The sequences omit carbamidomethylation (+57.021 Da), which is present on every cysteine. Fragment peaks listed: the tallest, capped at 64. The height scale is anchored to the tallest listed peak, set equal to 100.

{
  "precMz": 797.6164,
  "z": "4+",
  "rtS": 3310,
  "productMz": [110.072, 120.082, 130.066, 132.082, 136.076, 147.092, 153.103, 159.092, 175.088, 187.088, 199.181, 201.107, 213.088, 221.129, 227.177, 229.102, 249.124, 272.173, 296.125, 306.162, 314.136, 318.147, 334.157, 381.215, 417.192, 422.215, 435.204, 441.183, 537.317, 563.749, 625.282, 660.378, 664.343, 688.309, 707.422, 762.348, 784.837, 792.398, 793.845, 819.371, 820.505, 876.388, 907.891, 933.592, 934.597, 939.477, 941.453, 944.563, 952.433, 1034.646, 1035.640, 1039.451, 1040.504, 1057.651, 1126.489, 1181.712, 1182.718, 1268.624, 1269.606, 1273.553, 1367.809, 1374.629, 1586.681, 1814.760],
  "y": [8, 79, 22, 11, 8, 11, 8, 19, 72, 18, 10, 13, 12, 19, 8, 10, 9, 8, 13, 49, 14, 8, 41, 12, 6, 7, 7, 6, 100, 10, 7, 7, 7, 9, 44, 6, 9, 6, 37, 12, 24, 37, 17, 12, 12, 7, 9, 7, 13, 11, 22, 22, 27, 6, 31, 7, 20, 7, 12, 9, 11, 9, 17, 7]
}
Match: FWTFQELAGHGVPMPDTFSYGGHEDFSK (probable)
Mods: none; Chemical formula: C148H199N35O43S; Precursor error: +5.7 ppm; Intensity explained: 49%; Bond coverage: 12 of 27; Protein match: N-acetylaspartylglutamate synthase A (RIMKLA, Q8IXN7); Protein positions: 112-139; Taxon: Homo sapiens
Assignments:
- 120.082: imm F
- 306.162: a2
- 334.157: b2
- 793.845: y14 2+
- 876.388: y8
- 1126.489: y10
- 1039.451: y9
- 159.092: imm W
- 221.129: internal TF-CO
- 907.891: y16 2+
- 1586.681: y14
- 314.136: internal PDT
- 296.125: internal PDT-H2O
- 201.107: internal PM-CO
- 819.371: y7
- 213.088: internal PD
- 381.215: y3
- 229.102: internal PM
- 563.749: y10 2+
- 1273.553: y11
- 249.124: internal TF
- 784.837: y14-H2O 2+
- 110.072: imm H
- 136.076: imm Y
- 1814.760: y16
- 625.282: y5
- 435.204: b3
- 762.348: y6
- 417.192: b3-H2O
- 441.183: internal PMPD

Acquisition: Sample organism: Homo sapiens. The proteins underwent trypsin digestion. Dissociation method: HCD.